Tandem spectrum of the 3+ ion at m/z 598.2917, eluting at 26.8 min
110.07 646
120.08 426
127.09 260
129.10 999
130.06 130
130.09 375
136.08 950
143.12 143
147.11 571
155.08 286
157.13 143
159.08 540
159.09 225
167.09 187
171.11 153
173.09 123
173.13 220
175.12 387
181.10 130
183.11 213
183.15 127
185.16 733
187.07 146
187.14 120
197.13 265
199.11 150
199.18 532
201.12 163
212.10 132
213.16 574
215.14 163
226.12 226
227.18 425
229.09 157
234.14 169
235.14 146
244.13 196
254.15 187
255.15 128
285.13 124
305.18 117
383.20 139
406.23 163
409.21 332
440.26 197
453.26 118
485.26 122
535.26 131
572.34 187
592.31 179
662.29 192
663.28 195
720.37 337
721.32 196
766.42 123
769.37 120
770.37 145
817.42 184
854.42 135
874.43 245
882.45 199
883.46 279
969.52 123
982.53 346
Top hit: DAPVH[Carbamidomethyl]GSPTGPGAWTASK
Reliability: uncertain, 45%
Other candidates: [Carbamidomethyl]-DAPVHGSPTGPGAWTASK - outside chance, 20%; none of these - outside chance, 35%
The site of the modification is ambiguous.
Neutral mass: 1791.853 Da
Labelled peaks (first sequence): H immonium = 110.07, y1-18 = 129.10, y1-17 = 130.09, y1 = 147.11, a2 = 159.08, W immonium = 159.09, b2 = 187.07, int GPG = 212.10, int PGA = 226.12, y2 = 234.14, y3 = 305.18, y4 = 406.23, y8^2 = 409.21, int PVH[Carbamidomethyl]GS = 535.26, y5 = 592.31, y7 = 720.37, b7 = 721.32, y8 = 817.42

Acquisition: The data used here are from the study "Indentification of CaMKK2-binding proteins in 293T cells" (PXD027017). Sample from Homo sapiens. Sample conditions: strain: HEK293T; material: cells; genotype: Flag empty vector; treatment: pull-down control (Flag empty vector); extract: anti-Flag immunoprecipitate. The protease here was trypsin. MS2 spectra: HCD, acquired on Q Exactive.